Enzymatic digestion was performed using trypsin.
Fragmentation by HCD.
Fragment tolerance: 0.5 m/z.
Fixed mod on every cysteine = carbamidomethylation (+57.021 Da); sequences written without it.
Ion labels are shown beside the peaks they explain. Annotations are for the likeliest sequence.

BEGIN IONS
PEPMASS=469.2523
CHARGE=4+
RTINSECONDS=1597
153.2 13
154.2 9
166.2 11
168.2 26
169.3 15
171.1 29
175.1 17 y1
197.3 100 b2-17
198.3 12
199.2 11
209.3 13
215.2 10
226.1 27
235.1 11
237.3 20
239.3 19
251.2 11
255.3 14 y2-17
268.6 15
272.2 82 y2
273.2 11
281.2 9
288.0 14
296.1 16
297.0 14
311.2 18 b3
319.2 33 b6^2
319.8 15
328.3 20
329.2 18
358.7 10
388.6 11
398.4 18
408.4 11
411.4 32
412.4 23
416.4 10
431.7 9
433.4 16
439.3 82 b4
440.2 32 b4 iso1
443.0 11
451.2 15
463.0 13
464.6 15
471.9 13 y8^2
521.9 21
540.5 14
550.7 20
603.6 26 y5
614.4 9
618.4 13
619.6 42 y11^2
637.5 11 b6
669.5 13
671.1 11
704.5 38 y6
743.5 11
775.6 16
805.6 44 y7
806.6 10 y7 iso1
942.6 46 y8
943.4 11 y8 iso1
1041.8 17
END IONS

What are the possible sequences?
GRPQPTPVVHTTTTEPR, firm